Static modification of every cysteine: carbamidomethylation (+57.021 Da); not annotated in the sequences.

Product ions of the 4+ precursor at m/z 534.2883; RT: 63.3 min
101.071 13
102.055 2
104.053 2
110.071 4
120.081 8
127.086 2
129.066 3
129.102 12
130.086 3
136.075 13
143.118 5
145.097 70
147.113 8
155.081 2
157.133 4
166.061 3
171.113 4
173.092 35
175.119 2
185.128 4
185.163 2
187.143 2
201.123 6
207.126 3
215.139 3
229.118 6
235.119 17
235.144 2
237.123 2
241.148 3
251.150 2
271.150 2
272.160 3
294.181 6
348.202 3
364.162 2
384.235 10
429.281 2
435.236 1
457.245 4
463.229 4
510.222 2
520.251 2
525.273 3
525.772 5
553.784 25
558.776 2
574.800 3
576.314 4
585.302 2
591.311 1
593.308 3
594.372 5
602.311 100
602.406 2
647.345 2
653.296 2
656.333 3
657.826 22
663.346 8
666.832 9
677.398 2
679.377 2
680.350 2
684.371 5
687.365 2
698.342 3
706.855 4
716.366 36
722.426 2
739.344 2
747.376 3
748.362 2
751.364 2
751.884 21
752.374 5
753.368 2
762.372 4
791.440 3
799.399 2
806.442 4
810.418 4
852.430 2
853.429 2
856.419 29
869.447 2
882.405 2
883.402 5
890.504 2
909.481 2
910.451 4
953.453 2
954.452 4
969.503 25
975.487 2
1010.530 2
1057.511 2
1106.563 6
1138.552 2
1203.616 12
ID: NRLPIQTYEEVKPYVER
Estimated confidence: very likely, 90%
Formula: C96H152N26O29; Explained intensity: 11%; Observed mass: 2133.124 Da; Order not shown by the fragments: N1-R2, P13-E16
Marked peaks: {"y1": 175.119, "y5": 663.346, "y6": 791.440, "y7": 890.504, "y9++": 574.800, "y10++": 656.333, "y11++": 706.855, "b2": 271.150, "b3": 384.235, "b4++": 241.148, "b5": 594.372, "b6": 722.426, "y11-NH3++": 698.342, "y12-NH3++": 762.372, "Q immonium": 101.071, "E immonium": 102.055, "Y immonium": 136.075}
Looks chimeric with: TAVEPHIGDVQYFK/3 at m/z 535.27, with y1 147.113, b2 173.092, b3 272.160, y2 294.181, y3 457.245, y4 585.302, y5 684.371, y6 799.399, y7 856.419, y8 969.503, y9 1106.563, y10 1203.616

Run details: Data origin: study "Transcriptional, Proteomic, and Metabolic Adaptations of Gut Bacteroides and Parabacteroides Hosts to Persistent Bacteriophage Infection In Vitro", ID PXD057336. Enzymatic digestion was performed using trypsin. Spectra were recorded on Orbitrap Exploris 480 using HCD fragmentation.